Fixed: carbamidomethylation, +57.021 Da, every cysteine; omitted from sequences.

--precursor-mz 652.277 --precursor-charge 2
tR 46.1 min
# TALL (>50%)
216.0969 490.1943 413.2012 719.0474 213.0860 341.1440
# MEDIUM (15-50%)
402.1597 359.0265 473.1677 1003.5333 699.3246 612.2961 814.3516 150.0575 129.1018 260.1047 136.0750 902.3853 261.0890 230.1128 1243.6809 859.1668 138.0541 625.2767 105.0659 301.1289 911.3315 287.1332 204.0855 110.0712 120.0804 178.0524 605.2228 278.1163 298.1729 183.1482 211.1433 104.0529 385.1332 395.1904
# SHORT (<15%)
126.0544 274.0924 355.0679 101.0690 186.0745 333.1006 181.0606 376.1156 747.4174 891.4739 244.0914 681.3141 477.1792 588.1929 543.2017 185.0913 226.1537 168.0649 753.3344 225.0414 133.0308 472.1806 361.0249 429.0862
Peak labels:
  150.0575 y1
  278.1163 y2
  490.1943 y4
  605.2228 y5
  902.3853 y8
  216.0969 b2
  287.1332 b3
  402.1597 b4
  612.2961 b6
  699.3246 b7
  814.3516 b8
  260.1047 y2-H2O
  261.0890 y2-NH3
  376.1156 y3-NH3
  472.1806 y4-H2O
  473.1677 y4-NH3
  588.1929 y5-NH3
  385.1332 b4-NH3
  681.3141 b7-H2O
  298.1729 int PLS
  341.1440 int PDQ
  413.2012 int DPLS
  625.2767 int PLSDPD
  101.0690 imm. Q
  104.0529 imm. M
Possible peptides:
1) SQADPLSDPDQM [confident, 99%]
Elemental formula: C52H82N14O23S
Calculated monoisotopic mass: 1302.5398 Da
Neutral mass: 1302.539 Da

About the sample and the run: The study covers Homo sapiens and Mus musculus. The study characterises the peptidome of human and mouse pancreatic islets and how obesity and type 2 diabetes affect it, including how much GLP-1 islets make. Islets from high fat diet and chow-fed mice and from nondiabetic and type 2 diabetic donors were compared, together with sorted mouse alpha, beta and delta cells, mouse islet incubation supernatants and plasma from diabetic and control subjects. There was no protease digestion in this experiment. Tandem mass spectra were obtained on Q Exactive.